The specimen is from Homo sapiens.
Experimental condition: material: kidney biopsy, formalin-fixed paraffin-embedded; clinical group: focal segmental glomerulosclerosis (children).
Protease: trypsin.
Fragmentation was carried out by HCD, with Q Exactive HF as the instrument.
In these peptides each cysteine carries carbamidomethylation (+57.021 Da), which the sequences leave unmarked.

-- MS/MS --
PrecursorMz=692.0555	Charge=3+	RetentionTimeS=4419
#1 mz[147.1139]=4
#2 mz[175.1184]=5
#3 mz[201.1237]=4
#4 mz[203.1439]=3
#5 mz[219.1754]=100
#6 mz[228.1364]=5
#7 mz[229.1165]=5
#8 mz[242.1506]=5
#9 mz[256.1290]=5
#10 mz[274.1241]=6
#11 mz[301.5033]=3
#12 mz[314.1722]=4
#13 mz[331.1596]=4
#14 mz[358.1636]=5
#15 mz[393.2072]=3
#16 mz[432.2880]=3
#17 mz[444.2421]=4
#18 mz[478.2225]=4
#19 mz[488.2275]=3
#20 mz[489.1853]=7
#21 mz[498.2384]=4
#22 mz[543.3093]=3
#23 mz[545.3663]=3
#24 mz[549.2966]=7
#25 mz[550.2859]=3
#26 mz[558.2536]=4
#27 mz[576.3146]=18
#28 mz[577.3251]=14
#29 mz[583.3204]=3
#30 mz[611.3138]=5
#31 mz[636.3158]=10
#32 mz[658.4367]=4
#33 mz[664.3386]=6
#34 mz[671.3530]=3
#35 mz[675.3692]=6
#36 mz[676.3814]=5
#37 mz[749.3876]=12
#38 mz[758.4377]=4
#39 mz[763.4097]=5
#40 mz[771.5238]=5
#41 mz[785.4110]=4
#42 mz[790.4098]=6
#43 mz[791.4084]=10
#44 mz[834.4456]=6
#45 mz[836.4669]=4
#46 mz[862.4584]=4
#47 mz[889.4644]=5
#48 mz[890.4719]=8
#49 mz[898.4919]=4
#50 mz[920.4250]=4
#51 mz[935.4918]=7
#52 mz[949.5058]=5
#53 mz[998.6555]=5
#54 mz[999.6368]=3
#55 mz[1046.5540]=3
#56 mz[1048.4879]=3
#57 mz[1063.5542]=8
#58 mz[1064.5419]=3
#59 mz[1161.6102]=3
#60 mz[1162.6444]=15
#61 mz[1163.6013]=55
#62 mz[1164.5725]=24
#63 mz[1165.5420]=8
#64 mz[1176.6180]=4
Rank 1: [+27.9949]-SSKLVQNIIQTAVDQFVR (prob. 0.35); alternatively another sequence or form (prob. 0.65)
Precursor neutral mass: 2073.145 Da
Assignments:
ion	m/z
y1	175.1184
y5	664.3386
y6	763.4097
y7	834.4456
y8	935.4918
y9	1063.5542
y10	1176.6180
b3	331.1596
b4	444.2421
b5	543.3093
b7	785.4110
b7²⁺	393.2072
b8	898.4919